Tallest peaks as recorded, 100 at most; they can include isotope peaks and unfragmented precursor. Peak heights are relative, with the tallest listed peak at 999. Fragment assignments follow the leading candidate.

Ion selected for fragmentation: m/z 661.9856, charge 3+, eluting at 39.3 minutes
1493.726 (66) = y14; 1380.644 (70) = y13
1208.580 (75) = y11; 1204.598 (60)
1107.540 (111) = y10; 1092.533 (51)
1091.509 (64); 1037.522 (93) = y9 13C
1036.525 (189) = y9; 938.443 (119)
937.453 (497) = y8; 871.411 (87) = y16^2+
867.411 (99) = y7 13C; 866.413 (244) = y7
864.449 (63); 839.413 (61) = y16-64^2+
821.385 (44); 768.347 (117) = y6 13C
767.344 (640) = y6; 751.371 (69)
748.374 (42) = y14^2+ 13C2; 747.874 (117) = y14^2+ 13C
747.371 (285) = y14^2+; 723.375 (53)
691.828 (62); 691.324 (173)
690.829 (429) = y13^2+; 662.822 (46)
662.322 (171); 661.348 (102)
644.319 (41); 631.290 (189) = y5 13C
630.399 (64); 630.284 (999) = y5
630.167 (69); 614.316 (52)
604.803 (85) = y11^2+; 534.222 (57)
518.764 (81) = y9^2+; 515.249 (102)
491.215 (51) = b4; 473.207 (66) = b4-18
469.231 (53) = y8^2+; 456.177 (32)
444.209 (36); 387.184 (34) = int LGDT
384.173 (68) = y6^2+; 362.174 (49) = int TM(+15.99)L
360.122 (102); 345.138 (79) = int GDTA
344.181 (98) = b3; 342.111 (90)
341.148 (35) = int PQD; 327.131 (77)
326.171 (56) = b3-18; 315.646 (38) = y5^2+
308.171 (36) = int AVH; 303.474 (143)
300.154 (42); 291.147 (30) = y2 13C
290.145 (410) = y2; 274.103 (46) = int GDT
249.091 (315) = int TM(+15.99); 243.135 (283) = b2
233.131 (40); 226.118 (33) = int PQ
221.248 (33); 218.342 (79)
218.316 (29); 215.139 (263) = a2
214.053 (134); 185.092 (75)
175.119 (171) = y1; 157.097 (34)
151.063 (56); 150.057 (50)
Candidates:
#1 IETM(+15.99)LGDTAVAVHPQDDR (99%)
Chemical formula: C82H134N24O31S
Monoisotopic mass: 1982.9368 Da
Precursor error: -0.9 ppm
Explained intensity: 73%
Bond coverage: 13 of 17
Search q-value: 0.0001
Order not shown by the fragments: I1-E2, G6-D7, P14-D16

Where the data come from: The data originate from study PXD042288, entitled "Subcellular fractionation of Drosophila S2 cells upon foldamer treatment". The analysed material came from Drosophila melanogaster. Sample conditions: material: cultured cells; medium: Schneider's Drosophila medium; time: 48 h. enzyme=trypsin. The instrument in this experiment was Q Exactive HF; ions were fragmented by HCD.